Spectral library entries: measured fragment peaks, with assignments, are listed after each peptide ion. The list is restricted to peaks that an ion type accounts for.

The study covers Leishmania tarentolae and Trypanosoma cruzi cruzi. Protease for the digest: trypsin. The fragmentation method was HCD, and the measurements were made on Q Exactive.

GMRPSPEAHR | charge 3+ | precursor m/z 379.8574
104.054	9	immonium M
110.072	24	immonium H
112.087	17	immonium R-NH3
161.075	12	a2
175.119	72	y1
185.091	6	internal PS
189.071	7	b2
199.107	10	internal PE-CO
209.104	7	internal AH
227.103	8	internal PE
295.150	8	y2-NH3
312.179	32	y2
345.170	26	b3
383.216	86	y3
494.247	28	y4-H2O
501.261	25	a5
511.246	25	b5-H2O
512.257	34	y4
529.256	100	b5
609.312	26	y5
755.361	11	b7
Confidence: 0.99

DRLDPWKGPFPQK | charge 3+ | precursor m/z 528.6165
120.081	7	immonium F
127.086	5	internal GP-CO
129.102	100	y1-H2O
129.112	3	immonium R
130.086	15	y1-NH3
147.113	16	y1
155.082	9	internal GP
159.091	31	immonium W
198.123	4	internal PQ-CO
226.119	20	internal PQ
255.109	7	b2-NH3
256.144	12	internal PW-CO
258.144	6	y2-NH3
272.135	5	b2
275.171	3	y2
284.138	13	internal PW
337.186	8	y6(2+)
354.214	4	y3-H2O
372.224	43	y3
385.220	17	b3
412.233	3	internal PWK
430.244	6	internal KGPF
482.235	3	b4-H2O
500.246	95	b4
519.294	5	y4
597.300	15	b5
616.343	7	y5
656.343	3	y6-NH3
673.367	33	y6
713.375	5	internal PWKGPF
755.382	18	a6
783.377	24	b6
801.464	17	y7
911.470	4	b7
987.534	4	y8
Confidence: 0.99

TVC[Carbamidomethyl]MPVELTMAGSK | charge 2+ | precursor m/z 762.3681
129.102	10	y1-H2O
133.043	89	immonium C(cam)
147.113	3	y1
169.133	10	internal PV-CO
173.128	79	a2
197.128	7	internal PV
201.123	31	b2
260.105	3	internal VC[Carbamidomethyl]
264.083	29	internal C[Carbamidomethyl]M-CO
291.166	4	y3
292.079	16	internal C[Carbamidomethyl]M
326.171	13	internal PVE
333.159	5	a3
361.154	68	b3
362.203	8	y4
439.255	6	internal PVEL
493.245	7	y5
516.774	3	y10(2+)
540.306	3	internal PVELT
594.290	14	y6
707.373	12	y7
836.419	15	y8
1014.526	4	y10-H2O
1032.539	100	y10
1163.578	16	y11
1323.616	16	y12
Confidence: 0.99